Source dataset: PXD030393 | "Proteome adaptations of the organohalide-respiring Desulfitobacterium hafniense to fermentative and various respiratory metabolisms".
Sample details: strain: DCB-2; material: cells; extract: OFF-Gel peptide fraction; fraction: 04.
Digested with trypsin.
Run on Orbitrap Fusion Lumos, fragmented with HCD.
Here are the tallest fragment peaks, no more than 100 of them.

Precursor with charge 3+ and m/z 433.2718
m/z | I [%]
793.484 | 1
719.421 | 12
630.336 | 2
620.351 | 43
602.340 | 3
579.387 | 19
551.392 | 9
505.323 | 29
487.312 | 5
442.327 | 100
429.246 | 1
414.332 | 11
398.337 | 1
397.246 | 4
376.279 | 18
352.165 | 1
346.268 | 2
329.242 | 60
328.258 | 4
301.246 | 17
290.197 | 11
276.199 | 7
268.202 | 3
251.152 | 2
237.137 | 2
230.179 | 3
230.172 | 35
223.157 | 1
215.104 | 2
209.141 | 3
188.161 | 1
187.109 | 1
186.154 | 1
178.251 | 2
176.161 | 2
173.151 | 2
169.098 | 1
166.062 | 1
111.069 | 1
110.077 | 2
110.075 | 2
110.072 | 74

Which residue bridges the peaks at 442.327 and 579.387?
Gap 137.060: histidine (H), residue mass 137.059.

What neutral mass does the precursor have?
Take the m/z, subtract 1.00728, multiply what remains by 3, and you get 1296.794 Da.

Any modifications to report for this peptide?
Yep: a TMT 6/10/11-plex tag on the N-terminus and a TMT 6/10/11-plex tag on K7.

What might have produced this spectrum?
(+229.16)-VIHVDEK(+229.16)
Assignment confidence: 99%

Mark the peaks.
110.072 = immonium H, 187.109 = int. VD-CO, 209.141 = int. HV-CO, 215.104 = int. VD, 223.157 = int. IH-CO, 230.172 = intact tag, 237.137 = int. HV, 251.152 = int. IH, 290.197 = b3(2+), 301.246 = a1, 329.242 = b1, 352.165 = int. HVD, 376.279 = y1, 397.246 = b5(2+), 414.332 = a2, 442.327 = b2, 487.312 = y2-H2O, 505.323 = y2, 551.392 = a3, 579.387 = b3, 602.340 = y3-H2O, 620.351 = y3, 719.421 = y4, 793.484 = b5